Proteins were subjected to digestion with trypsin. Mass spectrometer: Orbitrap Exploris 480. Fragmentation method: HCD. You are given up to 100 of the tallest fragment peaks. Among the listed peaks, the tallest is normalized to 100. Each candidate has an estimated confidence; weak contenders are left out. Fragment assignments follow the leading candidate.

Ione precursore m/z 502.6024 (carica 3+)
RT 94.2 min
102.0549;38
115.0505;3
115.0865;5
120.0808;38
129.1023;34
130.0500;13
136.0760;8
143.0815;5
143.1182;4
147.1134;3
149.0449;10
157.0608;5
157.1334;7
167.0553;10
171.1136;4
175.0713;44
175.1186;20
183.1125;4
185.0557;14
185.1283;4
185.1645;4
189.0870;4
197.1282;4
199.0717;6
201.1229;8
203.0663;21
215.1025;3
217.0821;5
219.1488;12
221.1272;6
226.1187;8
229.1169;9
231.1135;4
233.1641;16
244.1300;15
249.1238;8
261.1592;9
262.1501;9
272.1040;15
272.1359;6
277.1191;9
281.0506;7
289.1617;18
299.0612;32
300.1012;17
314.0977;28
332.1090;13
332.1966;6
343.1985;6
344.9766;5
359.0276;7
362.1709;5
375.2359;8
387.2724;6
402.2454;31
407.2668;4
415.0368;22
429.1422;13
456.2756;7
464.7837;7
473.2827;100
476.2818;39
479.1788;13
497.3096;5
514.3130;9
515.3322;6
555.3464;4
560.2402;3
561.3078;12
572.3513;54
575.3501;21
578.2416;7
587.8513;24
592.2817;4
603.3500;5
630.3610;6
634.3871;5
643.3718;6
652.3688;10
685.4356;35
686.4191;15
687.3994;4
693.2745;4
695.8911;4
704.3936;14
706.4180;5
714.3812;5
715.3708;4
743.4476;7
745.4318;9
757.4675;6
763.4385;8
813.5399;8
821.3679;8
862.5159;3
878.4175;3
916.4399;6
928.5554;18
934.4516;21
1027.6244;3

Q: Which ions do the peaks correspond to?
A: 102.0549 Imm-E | 120.0808 Imm-F | 143.1182 int(VA-CO) | 157.1334 int(AI-CO) | 171.1136 int(VA) | 175.0713 a2 | 175.1186 y1 | 185.0557 b2-H2O | 185.1283 int(AI) | 189.0870 int(SE-CO) | 199.0717 int(SE-H2O) | 203.0663 b2 | 215.1025 int(VD) | 217.0821 int(SE) | 244.1300 int(DK) | 249.1238 int(EF-CO) | 272.1359 y2-NH3 | 277.1191 int(EF) | 289.1617 y2 | 314.0977 b3-H2O | 332.1090 b3 | 343.1985 int(VDK) | 362.1709 int(FVD) | 402.2454 y3 | 407.2668 y7++ | 464.7837 y8++ | 473.2827 y4 | 479.1788 b4 | 514.3130 y9++ | 560.2402 b5-H2O | 572.3513 y5 | 578.2416 b5 | 587.8513 y10++ | 643.3718 y11-H2O++ | 652.3688 y11++ | 685.4356 y6 | 693.2745 b6 | 695.8911 y12++ | 821.3679 b7 | 916.4399 b8-H2O | 928.5554 y8 | 934.4516 b8 | 1027.6244 y9

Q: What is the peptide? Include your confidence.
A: DSEFVDKLVAINR (99%)

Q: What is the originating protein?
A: Small ribosomal subunit protein uS5 (rpsE, Q1MIC4, Rhizobium johnstonii), residues 19 to 31; it is shared, with other genes numbering 1.

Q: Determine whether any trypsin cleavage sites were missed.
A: Number missed: 1, directly after K7.

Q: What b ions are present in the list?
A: b2, b3, b4, b5, b6, b7 and b8.